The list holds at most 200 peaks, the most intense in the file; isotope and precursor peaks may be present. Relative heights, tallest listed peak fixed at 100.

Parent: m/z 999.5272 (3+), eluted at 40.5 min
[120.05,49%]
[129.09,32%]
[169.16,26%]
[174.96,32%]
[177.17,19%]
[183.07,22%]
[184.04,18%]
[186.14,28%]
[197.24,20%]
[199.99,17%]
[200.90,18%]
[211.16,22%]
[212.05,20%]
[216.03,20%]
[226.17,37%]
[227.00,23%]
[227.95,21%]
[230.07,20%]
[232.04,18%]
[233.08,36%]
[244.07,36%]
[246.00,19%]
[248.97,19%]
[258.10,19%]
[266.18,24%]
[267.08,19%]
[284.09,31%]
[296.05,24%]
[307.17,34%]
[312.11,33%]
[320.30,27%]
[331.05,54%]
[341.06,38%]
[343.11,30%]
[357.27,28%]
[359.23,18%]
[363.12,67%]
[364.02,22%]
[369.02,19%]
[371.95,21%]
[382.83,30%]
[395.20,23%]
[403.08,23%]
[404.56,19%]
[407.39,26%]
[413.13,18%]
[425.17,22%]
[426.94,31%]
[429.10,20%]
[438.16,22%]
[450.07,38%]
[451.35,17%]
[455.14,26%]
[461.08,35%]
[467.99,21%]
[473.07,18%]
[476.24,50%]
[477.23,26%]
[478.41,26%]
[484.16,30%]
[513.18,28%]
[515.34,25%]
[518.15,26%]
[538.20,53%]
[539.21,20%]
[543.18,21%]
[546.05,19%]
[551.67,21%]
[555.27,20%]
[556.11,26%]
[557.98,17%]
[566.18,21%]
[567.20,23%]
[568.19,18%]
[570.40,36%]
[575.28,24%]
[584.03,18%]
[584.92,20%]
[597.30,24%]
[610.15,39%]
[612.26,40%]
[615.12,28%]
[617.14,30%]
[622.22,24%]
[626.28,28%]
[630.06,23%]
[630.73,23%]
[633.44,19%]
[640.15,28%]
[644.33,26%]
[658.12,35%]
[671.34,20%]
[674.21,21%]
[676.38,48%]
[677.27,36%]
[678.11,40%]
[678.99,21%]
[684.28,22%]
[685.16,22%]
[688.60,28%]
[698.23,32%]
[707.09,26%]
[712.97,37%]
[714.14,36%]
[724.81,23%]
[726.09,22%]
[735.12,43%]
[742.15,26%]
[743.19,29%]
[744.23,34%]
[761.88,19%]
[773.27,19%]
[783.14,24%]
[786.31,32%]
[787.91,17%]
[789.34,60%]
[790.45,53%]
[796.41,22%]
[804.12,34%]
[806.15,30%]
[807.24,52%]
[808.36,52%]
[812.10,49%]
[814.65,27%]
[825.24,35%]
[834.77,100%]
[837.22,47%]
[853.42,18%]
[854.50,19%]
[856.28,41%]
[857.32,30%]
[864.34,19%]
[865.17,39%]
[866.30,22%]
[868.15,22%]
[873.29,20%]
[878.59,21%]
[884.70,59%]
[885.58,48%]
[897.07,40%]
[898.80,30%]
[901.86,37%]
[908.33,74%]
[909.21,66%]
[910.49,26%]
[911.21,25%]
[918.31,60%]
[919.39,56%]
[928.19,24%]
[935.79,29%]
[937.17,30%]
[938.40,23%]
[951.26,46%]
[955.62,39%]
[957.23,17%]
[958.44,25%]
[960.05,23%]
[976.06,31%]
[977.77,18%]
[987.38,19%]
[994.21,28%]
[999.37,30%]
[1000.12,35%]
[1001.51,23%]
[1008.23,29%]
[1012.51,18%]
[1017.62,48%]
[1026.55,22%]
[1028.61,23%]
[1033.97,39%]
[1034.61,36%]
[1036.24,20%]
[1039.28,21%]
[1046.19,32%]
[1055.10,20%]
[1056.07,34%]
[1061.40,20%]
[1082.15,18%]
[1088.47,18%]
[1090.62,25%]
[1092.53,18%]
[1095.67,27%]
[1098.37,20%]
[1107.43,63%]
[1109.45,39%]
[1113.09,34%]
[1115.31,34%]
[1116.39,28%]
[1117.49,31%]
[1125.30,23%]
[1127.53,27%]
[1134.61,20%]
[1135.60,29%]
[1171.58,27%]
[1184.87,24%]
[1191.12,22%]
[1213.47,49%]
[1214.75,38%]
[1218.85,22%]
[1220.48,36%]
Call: LDDTLGQIVC(cam)ITPQDNPVVELTVITSR
Probability correct: 99%
Modified residues: carbamidomethylation on C10
Calculated monoisotopic mass: 2995.5536 Da
Precursor error: +2.1 ppm
Intensity explained: 12%
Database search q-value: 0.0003
Protein match: Protein 4.1 homolog (cora, Q9V8R9)
Position in protein: 871-897
Neutral mass: 2995.560 Da
Stretches of unproven order: L1-L5, V9-C10, I11-P13, Q14-N16, P17-V18, T25-S26
Fragment matches:
y(1) 174.96
y(3) 363.12
y(4) 476.24
y(5) 575.28
y(6) 676.38
y(7) 789.34
y(8) 918.31
y(9) 1017.62
y(11) 1213.47
y(14)^2+ 786.31
y(20)^2+ 1127.53
y(22)^2+ 1220.48
b(6) 615.12
b(7) 743.19
b(8) 856.28
b(10) 1115.31
y(3) iso1 364.02

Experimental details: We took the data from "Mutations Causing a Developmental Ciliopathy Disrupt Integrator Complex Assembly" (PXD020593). Species listed for the study: Drosophila melanogaster and Homo sapiens. Sample conditions: strain: S2. Digested with trypsin. The measurements were made on Orbitrap Fusion. The fragment scans are low resolution (about ±0.5 m/z).